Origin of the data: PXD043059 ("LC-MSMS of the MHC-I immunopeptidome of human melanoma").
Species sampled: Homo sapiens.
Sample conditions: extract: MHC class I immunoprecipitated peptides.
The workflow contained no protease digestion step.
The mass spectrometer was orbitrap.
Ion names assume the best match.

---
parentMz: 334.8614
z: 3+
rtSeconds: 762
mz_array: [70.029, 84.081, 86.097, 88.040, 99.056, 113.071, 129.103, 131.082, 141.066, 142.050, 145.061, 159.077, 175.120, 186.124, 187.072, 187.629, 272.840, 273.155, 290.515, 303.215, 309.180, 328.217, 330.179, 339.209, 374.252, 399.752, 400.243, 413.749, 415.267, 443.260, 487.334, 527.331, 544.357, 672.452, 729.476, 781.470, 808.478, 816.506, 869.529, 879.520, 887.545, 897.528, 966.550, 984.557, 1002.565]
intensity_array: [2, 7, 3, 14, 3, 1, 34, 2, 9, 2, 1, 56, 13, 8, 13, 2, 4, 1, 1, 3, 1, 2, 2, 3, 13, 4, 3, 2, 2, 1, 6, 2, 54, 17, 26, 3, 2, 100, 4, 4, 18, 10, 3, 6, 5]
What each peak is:
* 175.120 = y1+ +R
* 303.215 = y2+ +K
* 374.252 = y3+ +A
* 187.629 = y3++
* 487.334 = y4+ +L
* 544.357 = y5+ +G
* 672.452 = y6+ +K
* 729.476 = y7+ +G
* 816.506 = y8+ +S
* 272.840 = y8+++
* 887.545 = y9+ +A
* 187.072 = b2+ +DA
* 527.331 = y5-NH3+
* 328.217 = y6-NH3++
* 399.752 = y8-H2O++
* 400.243 = y8-NH3++
* 869.529 = y9-H2O+
* 88.040 = a1+
* 159.077 = a2+
* 1002.565 = precursor+
* 145.061 = internal-SG
* 186.124 = internal-GK
* 273.155 = internal-SGK
* 330.179 = internal-SGKG
* 84.081 = Imm-K-NH3
* 86.097 = Imm-L/I
Likeliest peptide: DASGKGLAKR (99%)
Modified residues: none | Molecular formula: C41H75N15O14 | Calculated monoisotopic mass: 1001.5618 Da | Error: +0.6 ppm | Share of listed intensity explained: 81% | Bond coverage: 9 of 9 | Source protein: Tapasin (TAPBP, O15533) | Species: Homo sapiens | Neutral mass: 1001.562 Da | Residues the ladder does not order: none